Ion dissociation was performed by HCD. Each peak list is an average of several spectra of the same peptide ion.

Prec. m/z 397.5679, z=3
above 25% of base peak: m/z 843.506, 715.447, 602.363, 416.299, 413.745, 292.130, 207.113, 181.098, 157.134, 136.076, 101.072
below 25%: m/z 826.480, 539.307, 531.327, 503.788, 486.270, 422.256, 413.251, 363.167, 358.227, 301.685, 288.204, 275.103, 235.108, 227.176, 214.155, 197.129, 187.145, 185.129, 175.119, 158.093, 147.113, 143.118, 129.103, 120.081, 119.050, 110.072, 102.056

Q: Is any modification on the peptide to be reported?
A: No, none.

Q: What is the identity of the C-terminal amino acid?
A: Arginine, symbol R.

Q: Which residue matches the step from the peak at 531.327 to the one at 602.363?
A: The interval measures 71.036 and matches alanine (A), residue mass 71.037.

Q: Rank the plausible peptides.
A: LAYQLADKLR [0.99]

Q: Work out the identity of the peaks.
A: 175.119 = y1; 288.204 = y2; 416.299 = y3; 531.327 = y4; 602.363 = y5; 301.685 = y5(2+); 715.447 = y6; 358.227 = y6(2+); 843.506 = y7; 422.256 = y7(2+); 503.788 = y8(2+); 539.307 = y9(2+); 185.129 = b2; 158.093 = y1-NH3; 826.480 = y7-NH3; 413.251 = y7-H2O(2+); 413.745 = y7-NH3(2+); 157.134 = a2; 207.113 = internal-AY-CO; 235.108 = internal-AY; 292.130 = internal-YQ; 363.167 = internal-AYQ; 101.072 = imm. Q; 136.076 = imm. Y

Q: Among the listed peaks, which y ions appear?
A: y1, y2, y3, y4, y5, y6, y7, y8 and y9.

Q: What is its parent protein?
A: Bifunctional protein PutA (putA, P09546), residues 127 to 136.